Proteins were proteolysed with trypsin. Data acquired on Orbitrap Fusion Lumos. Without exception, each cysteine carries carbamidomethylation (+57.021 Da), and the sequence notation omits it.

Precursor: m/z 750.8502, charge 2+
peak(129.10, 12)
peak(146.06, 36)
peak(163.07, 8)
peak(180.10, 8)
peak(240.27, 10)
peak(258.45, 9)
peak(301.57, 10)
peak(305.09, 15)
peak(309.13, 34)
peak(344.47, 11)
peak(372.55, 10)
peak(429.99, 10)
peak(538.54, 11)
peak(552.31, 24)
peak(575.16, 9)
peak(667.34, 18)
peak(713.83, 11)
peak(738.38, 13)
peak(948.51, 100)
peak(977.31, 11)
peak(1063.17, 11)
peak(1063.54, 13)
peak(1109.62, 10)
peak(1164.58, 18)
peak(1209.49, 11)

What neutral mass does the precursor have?
1499.686 Da = 2 × (m/z − 1.00728).

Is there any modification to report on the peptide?
Yes, modified as follows: acetylation on the N-terminus.

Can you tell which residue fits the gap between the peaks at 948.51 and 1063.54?
Gap: 115.03 | Match: aspartate (D) | Residue mass: 115.03

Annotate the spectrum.
y4+ (552.31); y5+ (667.34); y6+ (738.38); y8+ (948.51); y9+ (1063.54); y10+ (1164.58); a1+ (146.06); a2+ (309.13)

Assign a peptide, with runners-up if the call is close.
[Acetyl]-MYTDPIADYLTR
Conf.: 99%
Could also be: -

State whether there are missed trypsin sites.
No missed cleavages.